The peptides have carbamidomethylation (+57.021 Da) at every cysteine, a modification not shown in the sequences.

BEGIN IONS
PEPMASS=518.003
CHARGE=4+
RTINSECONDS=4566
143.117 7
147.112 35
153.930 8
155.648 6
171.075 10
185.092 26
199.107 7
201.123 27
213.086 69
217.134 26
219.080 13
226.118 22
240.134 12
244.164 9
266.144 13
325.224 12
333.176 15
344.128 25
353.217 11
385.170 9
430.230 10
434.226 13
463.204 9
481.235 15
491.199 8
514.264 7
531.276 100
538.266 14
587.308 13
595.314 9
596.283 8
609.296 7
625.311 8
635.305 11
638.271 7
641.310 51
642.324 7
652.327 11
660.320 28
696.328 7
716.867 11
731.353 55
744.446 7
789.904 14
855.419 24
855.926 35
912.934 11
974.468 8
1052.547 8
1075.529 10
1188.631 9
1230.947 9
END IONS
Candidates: {"FPDMFKDITDKAEPTGEK": "99%"}
Molecular formula: C92H141N21O31S | Theoretical neutral mass: 2067.9823 Da | Backbone bonds with an ion: 16 of 17 | Neutral mass: 2067.983 Da | Residues the ladder does not order: G16-E17
Peak assignments: 531.276 [y5], 213.086 [internal-PD], 731.353 [y7], 641.310 [y17 3+], 855.926 [y15 2+ M+1], 147.112 [y1], 660.320 [y6], 217.134 [a2], 185.092 [internal-PD-CO], 344.128 [internal-PDM], 855.419 [y15 2+], 333.176 [y3], 481.235 [y17 4+], 789.904 [y14 2+], 538.266 [y10 2+], 434.226 [y4], 266.144 [y5 2+], 652.327 [y12 2+], 912.934 [y16 2+], 1075.529 [y10], 430.230 [y8 2+], 385.170 [internal-EPTG], 1188.631 [y11], 463.204 [a4], 974.468 [y9], 491.199 [b4], 199.107 [internal-PT], 696.328 [b12-H2O 2+], 638.271 [b5]

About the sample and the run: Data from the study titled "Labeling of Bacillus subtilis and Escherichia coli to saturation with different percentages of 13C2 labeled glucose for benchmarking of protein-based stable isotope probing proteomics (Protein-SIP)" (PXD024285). The study's record names Escherichia coli and Bacillus subtilis subsp. subtilis 6051-HGW. Recorded for this sample: strain: ATCC 6051; material: cells; medium: Bacillus minimal medium with glucose; treatment: glucose-2-13C labeling; dose: 0% 13C2 glucose (natural abundance). Digestion protease: trypsin. Peptides were fragmented with HCD and the spectra were recorded on Q Exactive Plus.